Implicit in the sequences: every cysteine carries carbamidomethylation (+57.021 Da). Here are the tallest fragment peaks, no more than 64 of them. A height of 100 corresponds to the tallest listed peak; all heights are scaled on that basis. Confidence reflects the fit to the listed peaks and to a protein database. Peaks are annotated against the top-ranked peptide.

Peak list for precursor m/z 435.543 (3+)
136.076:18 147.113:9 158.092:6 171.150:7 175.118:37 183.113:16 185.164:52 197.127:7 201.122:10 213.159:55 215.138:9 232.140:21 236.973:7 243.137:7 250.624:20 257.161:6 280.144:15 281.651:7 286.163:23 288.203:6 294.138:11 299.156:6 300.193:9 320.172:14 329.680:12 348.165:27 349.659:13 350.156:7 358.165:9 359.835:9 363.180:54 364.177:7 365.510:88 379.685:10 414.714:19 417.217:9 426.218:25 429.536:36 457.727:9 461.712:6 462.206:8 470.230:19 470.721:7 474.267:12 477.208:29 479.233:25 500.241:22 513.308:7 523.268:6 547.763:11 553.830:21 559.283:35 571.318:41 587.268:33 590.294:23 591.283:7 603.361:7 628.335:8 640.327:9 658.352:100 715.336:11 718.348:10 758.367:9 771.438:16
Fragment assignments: y1 175.118; y2 232.140; y3 363.180; y4 500.241; y4++ 250.624; y5 587.268; y5++ 294.138; y6 715.336; y6++ 358.165; y7++ 414.714; y8++ 479.233; y9++ 547.763; y9+++ 365.510; b3 348.165; b4 477.208; b5 590.294; b6 718.348; y1-NH3 158.092; y6-NH3++ 349.659; y8-H2O++ 470.230; y8-NH3++ 470.721; a2 183.113; a3 320.172; parent-H2O+++ 429.536
Interpretation: (-17.03)-QVHEIQSHMGR 0.99
Mods: cyclisation to pyroglutamate on the N-terminus
Molecular formula: C54H85N19O17S
Calculated monoisotopic mass: 1303.6092 Da
Cleavages seen: 9 of 10
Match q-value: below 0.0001
Neutral mass: 1303.607 Da
Likely co-fragmented peptide: VLSPEAVR, charge 2, m/z 435.76; its peaks: b2 213.159; b3 300.193; y4 474.267; y5 571.318; y6 658.352; y7 771.438

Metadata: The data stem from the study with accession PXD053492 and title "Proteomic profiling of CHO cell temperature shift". Derived from Cricetulus griseus. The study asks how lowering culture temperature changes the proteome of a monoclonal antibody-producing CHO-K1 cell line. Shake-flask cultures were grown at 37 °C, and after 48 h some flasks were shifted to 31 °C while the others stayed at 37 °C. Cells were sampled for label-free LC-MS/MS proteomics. Recorded for this sample: strain: CHO-K1 (monoclonal antibody producing); material: cells; medium: SFM-II; treatment: temperature shift to 31 °C. The proteins had been digested by trypsin. Setup: Orbitrap Eclipse, HCD.